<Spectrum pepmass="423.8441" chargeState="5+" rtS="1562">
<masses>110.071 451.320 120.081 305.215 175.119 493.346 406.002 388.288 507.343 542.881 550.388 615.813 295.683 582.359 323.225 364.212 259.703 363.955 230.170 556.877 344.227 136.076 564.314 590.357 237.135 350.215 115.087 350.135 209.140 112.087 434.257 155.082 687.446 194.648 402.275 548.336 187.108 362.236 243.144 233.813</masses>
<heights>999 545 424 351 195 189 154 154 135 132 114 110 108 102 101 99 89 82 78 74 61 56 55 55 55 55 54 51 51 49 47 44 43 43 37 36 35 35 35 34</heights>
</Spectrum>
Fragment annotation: 451.320 y1 | 550.388 y2 | 687.446 y3 | 344.227 y3^2+ | 434.257 b1 | 590.357 b2 | 295.683 b2^2+ | 364.212 b3^2+ | 243.144 b3^3+ | 615.813 b8^2+ | 155.082 PG internal | 209.140 VH-CO internal | 237.135 VH internal | 350.135 SFD internal | 110.071 Imm-H | 112.087 Imm-R-NH3 | 120.081 Imm-F | 305.215 whole tag
Call: [+304.2071]-ERHPGSFDVVHVK[+304.2071]
Estimated confidence: high
Modifications: a TMTpro tag on the N-terminus and a TMTpro tag on K13
Molecular formula: C83[13C]14H153N23[15N]4O25
Calculated mass: 2114.1882 Da
Intensity explained: 63%
Measured neutral mass: 2114.184 Da

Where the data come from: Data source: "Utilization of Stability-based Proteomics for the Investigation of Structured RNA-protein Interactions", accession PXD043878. The sample was sourced from Homo sapiens. Sample conditions: strain: LNCaP; material: nuclear lysate. Protease: trypsin. The fragmentation method was HCD, and the measurements were made on Orbitrap Exploris 480.